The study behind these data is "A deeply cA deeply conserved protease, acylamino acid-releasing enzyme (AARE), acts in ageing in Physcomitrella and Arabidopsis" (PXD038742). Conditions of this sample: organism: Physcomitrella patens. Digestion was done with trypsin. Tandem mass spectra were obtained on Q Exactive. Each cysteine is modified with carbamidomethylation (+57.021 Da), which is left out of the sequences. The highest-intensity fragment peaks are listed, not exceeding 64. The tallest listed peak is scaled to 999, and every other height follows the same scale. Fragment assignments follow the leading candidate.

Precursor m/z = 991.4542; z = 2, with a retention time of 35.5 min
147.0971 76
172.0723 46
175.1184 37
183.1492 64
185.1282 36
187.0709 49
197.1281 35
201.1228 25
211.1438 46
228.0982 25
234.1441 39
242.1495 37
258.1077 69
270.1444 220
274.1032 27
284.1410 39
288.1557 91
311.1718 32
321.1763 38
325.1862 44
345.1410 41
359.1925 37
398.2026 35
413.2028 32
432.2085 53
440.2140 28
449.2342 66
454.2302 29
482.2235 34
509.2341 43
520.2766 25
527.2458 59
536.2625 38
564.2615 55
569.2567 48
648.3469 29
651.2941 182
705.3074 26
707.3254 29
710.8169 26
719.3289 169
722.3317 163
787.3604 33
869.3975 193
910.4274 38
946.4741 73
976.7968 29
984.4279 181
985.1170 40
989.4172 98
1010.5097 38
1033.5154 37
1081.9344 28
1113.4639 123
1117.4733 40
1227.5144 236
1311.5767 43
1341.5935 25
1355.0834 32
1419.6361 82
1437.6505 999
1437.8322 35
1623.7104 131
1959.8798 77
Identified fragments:
234.1441,y2
321.1763,y3
449.2342,y4
564.2615,y5
651.2941,y6
722.3317,y7
869.3975,y8
984.4279,y9
1113.4639,y10
1227.5144,y11
1437.6505,y13
719.3289,y13²⁺
1623.7104,y15
288.1557,b3
359.1925,b4
432.2085,y4-NH3
705.3074,y7-NH3
1419.6361,y13-H2O
710.8169,y13-NH3²⁺
270.1444,b3-H2O
398.2026,b5-H2O
527.2458,b6-H2O
183.1492,internal PL-CO
185.1282,internal LA
187.0709,internal GE
201.1228,internal SL
211.1438,internal PL
242.1495,internal LAG
258.1077,internal AGE
274.1032,internal ASD
325.1862,internal PLN
454.2302,internal EPLN
569.2567,internal PLNED
Rank 1: SSLAGEPLNEDFASDQSSK
Certainty: very strong
Modified residues: none; Molecular formula: C82H128N22O35; Calculated monoisotopic mass: 1980.8912 Da; Bond coverage: 13 of 18; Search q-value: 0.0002; Source protein: Uncharacterized protein (LOC112287751, A0A2K1JZT3); Protein positions: 228-246; Measured neutral mass: 1980.894 Da; Order taken from the database: S1-L3, G5-E6, P7-L8, S18-K19